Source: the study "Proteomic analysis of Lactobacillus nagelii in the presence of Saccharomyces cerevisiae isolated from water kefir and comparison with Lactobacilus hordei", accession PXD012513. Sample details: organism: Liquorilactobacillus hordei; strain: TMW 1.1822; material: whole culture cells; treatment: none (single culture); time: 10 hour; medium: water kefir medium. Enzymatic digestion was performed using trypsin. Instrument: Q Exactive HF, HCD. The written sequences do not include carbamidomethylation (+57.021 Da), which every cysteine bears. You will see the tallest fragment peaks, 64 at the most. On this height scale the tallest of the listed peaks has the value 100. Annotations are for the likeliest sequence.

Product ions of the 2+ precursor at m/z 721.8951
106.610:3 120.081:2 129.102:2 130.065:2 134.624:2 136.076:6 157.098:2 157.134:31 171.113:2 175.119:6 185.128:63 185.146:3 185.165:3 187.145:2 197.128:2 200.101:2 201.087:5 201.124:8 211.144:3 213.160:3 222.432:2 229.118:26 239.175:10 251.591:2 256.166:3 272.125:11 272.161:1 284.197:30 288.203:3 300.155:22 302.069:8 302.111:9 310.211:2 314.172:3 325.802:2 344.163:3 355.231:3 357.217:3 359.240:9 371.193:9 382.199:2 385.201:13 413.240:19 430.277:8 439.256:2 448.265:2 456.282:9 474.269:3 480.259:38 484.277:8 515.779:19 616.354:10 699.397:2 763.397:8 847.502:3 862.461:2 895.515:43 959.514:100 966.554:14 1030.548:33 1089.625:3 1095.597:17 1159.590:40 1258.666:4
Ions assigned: 157.134 = a2 | 175.119 = y1 | 185.128 = b2 | 185.165 = int LV-CO | 197.128 = int PV | 201.087 = int EA | 201.124 = int VE-CO | 213.160 = int LV | 229.118 = int VE | 256.166 = int AAL | 284.197 = b3 | 288.203 = y2 | 300.155 = int VEA | 344.163 = int PVM[Oxidation] | 359.240 = y3 | 382.199 = y6^2 | 413.240 = b4 | 430.277 = y4 | 456.282 = a5 | 480.259 = y8^2 | 484.277 = b5 | 515.779 = y9^2 | 616.354 = y5 | 699.397 = y6-CH4SO | 763.397 = y6 | 862.461 = y7 | 895.515 = y8-CH4SO | 959.514 = y8 | 966.554 = y9-CH4SO | 1030.548 = y9 | 1095.597 = y10-CH4SO | 1159.590 = y10 | 1258.666 = y11
Hits: {"ALVEAPVM[Oxidation]WAALR": "99%"}
Modified residues: oxidation on M8
Calculated mass: 1441.7752 Da
Precursor error: +0.3 ppm
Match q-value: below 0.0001
Protein: Fructosamine deglycase (BSQ49_12370, A0A3Q8CB36)
Position in protein: 295-307
Neutral mass: 1441.776 Da
Residues the ladder does not order: A1-L2